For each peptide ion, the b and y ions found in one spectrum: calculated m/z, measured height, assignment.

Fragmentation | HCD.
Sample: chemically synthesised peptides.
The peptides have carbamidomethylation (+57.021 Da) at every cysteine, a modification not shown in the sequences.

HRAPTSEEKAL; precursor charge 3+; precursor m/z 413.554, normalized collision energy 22
132.102=28.0% y1
147.587=2.0% b2²⁺
183.106=3.0% b3²⁺
203.139=33.0% y2
231.632=4.0% b4²⁺
282.156=29.0% b5²⁺
294.167=6.0% b2
325.672=8.0% b6²⁺
331.234=4.0% y3
338.679=5.0% y6²⁺
365.204=4.0% b3
390.193=23.0% b7²⁺
437.729=7.0% y8²⁺
454.715=35.0% b8²⁺
460.277=9.0% y4
473.248=3.0% y9²⁺
518.762=100.0% b9²⁺
551.299=11.0% y10²⁺
554.281=65.0% b10²⁺
589.319=7.0% y5
676.351=20.0% y6
777.399=2.0% y7
779.379=8.0% b7
908.422=22.0% b8

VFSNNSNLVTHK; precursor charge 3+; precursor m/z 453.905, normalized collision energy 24
147.113=2.0% y1
247.144=14.0% b2
284.172=3.0% y2
385.219=9.0% y3
399.727=1.0% y7²⁺
456.749=4.0% y8²⁺
484.288=10.0% y4
513.770=7.0% y9²⁺
557.286=100.0% y10²⁺
562.262=2.0% b5
597.372=5.0% y5
630.820=55.0% y11²⁺
711.415=5.0% y6
763.337=1.0% b7
798.447=4.0% y7
912.490=3.0% y8

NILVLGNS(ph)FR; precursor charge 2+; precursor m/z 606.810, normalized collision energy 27
175.119=8.0% y1
228.134=85.0% b2
322.187=12.0% y2
341.218=100.0% b3
440.287=39.0% b4
493.247=7.0% y8²⁺
553.371=4.0% b5
603.229=4.0% y4
660.250=61.0% y5
773.334=83.0% y6
872.403=63.0% y7
985.487=75.0% y8